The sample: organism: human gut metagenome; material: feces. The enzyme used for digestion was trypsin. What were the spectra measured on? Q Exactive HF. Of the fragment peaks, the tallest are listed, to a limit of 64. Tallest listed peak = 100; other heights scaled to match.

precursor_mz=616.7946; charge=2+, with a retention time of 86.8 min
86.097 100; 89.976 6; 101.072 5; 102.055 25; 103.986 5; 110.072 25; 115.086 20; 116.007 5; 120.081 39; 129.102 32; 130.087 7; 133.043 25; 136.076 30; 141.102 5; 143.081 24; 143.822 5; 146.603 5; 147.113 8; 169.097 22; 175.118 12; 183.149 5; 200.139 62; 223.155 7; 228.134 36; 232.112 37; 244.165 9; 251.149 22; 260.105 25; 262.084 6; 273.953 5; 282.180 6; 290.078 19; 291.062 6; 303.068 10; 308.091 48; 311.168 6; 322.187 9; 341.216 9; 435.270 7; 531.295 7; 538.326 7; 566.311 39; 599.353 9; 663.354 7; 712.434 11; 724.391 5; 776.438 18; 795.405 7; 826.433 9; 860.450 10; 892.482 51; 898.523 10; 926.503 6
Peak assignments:
308.091 y_2
251.149 b_2
322.187 b_3
435.270 b_4
566.311 b_5
826.433 b_7
290.078 y_2-18
223.155 a_2
86.097 imm L/I
102.055 imm E
110.072 imm H
133.043 imm C(cam)
136.076 imm Y
Suggested sequence: HLALMPYVC(cam)E
Probability: 99%
Alternative assignments: none close
Theoretical neutral mass: 1231.5730 Da; Bonds covered: 6 of 9; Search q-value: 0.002